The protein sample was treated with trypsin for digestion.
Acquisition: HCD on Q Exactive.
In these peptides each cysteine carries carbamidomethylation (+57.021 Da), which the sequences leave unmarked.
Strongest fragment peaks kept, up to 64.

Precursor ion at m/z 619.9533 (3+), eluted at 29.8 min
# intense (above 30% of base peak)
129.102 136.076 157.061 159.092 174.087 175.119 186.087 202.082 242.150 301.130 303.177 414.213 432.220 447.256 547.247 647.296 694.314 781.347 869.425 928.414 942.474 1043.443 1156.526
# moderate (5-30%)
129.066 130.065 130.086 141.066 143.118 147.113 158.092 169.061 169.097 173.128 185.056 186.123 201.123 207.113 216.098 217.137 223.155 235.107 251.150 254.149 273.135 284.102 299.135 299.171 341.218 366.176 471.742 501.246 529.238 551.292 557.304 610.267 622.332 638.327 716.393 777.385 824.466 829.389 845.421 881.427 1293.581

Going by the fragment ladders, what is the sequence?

Precursor m/z 619.9533 at 3+ works out to 1856.838 Da neutral mass.

The y series is read from the C-terminus and starts from water plus a proton (19.018):
y1 175.119: +156.101 = R
y2 303.177: +128.058 = Q
y3 432.220: +129.043 = E
y4 547.247: +115.027 = D
y5 694.314: +147.067 = F
y6 781.347: +87.033 = S
y7 928.414: +147.067 = F
y8 1043.443: +115.029 = D
y9 1156.526: +113.083 = L/I
y10 1293.581: +137.055 = H
Delta (MH+ - last y): 564.26 = an open gap

Putting the steps together: <564.26>HLDFSFDEQR. This is not a full sequence. I and L are not distinguished.

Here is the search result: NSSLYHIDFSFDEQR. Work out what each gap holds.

NSSLY weighs 564.254, for the gap of 564.26.
Peptide mass: 1856.833 Da (calculated).

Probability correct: 0.99
Ion assignments: 136.076 imm. Y; 158.092 y1-NH3; 173.128 SL-CO internal; 174.087 a2; 175.119 y1; 185.056 b2-NH3; 201.123 SL internal; 202.082 b2; 207.113 FS-CO internal; 223.155 HI-CO internal; 235.107 FS internal; 251.150 HI internal; 273.135 YH-CO internal; 301.130 YH internal; 303.177 y2; 366.176 HID internal; 414.213 y3-H2O; 432.220 y3; 501.246 SLYH internal; 529.238 y4-H2O; 547.247 y4; 647.296 y10++; 694.314 y5; 781.347 y6; 928.414 y7; 1043.443 y8; 1156.526 y9; 1293.581 y10